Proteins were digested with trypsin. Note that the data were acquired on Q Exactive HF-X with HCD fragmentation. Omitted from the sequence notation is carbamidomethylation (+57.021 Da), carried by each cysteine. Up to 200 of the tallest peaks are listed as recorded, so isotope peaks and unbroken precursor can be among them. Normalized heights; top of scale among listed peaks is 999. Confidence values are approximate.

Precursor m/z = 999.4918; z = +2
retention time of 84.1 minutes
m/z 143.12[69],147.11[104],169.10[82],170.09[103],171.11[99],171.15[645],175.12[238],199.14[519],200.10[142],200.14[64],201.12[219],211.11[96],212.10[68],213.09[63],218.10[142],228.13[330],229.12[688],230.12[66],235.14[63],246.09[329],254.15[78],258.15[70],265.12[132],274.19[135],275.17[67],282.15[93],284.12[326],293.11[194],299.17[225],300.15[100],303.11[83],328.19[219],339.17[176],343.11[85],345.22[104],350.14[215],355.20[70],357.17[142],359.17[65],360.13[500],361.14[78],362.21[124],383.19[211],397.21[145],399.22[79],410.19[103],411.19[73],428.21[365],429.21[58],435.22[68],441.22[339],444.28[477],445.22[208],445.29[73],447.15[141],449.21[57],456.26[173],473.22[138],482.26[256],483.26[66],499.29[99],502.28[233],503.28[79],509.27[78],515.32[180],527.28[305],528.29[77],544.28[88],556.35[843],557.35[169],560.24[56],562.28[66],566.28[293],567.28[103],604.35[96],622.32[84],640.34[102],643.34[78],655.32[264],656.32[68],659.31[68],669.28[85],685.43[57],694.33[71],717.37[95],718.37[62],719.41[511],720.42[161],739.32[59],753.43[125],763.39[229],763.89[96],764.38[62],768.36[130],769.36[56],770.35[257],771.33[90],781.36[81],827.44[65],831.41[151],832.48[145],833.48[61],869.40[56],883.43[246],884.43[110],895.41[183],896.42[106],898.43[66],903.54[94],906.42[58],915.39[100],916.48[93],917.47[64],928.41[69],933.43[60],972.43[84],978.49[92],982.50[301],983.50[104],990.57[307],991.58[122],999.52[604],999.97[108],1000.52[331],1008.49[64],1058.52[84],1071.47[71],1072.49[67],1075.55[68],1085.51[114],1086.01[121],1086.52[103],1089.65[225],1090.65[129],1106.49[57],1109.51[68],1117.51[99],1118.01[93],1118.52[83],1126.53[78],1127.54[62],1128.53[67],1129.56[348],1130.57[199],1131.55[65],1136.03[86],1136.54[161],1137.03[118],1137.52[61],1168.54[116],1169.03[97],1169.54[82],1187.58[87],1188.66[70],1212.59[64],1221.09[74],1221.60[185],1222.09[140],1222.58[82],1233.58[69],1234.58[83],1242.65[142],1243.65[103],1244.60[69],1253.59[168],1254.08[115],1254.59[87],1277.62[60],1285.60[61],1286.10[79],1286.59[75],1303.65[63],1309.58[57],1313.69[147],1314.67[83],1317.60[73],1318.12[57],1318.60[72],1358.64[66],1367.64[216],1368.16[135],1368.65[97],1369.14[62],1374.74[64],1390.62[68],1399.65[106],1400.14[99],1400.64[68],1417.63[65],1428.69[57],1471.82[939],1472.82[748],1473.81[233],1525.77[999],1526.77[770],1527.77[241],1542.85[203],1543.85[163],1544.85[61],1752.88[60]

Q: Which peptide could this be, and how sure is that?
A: NMGGLPDALFVIDVDHER
Est. probability: 0.99

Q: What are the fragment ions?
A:
mz,ion
175.12,y1
218.10,a2
228.13,int GGL
246.09,b2
284.12,int PDA
300.15,int DAL
303.11,b3
328.19,int VID
343.11,b4-NH3
360.13,b4
361.14,b4+i
383.19,int GLPD
441.22,y3
445.22,a5
473.22,b5
544.28,int PDALF
655.32,y5
656.32,y5+i
739.32,b8-NH3
763.39,y13^2
763.89,y13^2+i
770.35,y6
883.43,y7
884.43,y7+i
982.50,y8
983.50,y8+i
1129.56,y9
1130.57,y9+i
1242.65,y10
1243.65,y10+i
1313.69,y11
1525.77,y13
1526.77,y13+i
1527.77,y13+2i
1752.88,y16